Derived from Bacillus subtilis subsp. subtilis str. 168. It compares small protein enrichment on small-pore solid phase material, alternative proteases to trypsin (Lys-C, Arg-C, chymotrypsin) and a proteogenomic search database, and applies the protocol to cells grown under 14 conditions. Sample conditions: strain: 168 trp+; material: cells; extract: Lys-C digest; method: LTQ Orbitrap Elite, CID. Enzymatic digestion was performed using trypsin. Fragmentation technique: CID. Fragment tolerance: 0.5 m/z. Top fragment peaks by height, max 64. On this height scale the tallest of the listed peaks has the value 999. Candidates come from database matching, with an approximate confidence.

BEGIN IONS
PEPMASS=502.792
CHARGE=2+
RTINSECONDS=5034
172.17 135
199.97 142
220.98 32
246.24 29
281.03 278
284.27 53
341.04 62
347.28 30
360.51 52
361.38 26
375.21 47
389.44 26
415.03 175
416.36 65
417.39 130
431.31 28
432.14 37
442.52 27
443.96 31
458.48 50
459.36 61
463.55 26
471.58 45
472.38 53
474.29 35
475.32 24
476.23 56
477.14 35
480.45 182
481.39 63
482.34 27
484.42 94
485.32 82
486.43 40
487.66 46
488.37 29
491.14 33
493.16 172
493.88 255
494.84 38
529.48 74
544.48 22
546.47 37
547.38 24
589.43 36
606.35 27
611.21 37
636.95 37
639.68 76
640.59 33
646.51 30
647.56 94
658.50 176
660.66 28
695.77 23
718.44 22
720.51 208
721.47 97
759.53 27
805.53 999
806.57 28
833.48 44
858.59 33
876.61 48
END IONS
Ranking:
1. (+57.02)-AAFEIGLVK, 80%
2. another sequence or form, 20%
Observed mass: 1003.569 Da
Matched peaks: 172.17 a2 | 246.24 y2 | 347.28 b3 | 416.36 y4 | 476.23 b4 | 493.88 parent-H2O++ | 529.48 y5 | 589.43 b5 | 646.51 b6 | 658.50 y6 | 759.53 b7 | 805.53 y7 | 806.57 y7 isotope | 876.61 y8